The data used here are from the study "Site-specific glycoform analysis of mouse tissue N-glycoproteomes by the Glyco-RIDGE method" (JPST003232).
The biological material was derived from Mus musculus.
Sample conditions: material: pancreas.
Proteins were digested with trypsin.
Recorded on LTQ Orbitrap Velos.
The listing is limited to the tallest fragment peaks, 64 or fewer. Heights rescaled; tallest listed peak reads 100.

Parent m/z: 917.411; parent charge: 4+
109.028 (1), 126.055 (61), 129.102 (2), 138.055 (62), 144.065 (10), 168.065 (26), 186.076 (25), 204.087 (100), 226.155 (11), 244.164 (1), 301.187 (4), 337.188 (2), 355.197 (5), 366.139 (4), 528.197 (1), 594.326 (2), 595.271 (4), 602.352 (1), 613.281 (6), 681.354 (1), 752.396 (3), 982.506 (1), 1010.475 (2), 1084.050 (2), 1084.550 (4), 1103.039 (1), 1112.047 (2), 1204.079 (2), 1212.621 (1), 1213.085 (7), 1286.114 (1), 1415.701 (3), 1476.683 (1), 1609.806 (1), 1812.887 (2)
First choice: EEPKEPAASAPEAQAN[+1444.5339]STLGPK
Probability: 90%
Next best: none
PTMs: an N-glycan of composition HexNAc4Hex3Fuc1 on N16
Chemical formula: C150H244N30O75
Theoretical neutral mass: 3665.6201 Da
Protein's organism: Mus musculus
Peak annotations: 129.10 (y1-H2O), 138.06 (ox HexNAc fragment), 144.07 (ox HexNAc fragment), 168.07 (ox HexNAc-2H2O), 186.08 (ox HexNAc-H2O), 204.09 (ox HexNAc), 226.16 (y2-H2O), 244.16 (y2), 301.19 (y3), 337.19 (int. EPK-H2O), 355.20 (int. EPK), 366.14 (ox HexHexNAc), 528.20 (ox Hex2HexNAc), 594.33 (int. PKEPAA), 595.27 (b5-H2O), 602.35 (y6), 613.28 (b5), 982.51 (y20++), 1010.48 (b10), 1212.62 (y12), 1213.09 (Y1++), 1286.11 (Y1+Fuc++), 1476.68 (Y4++), 1609.81 (y17)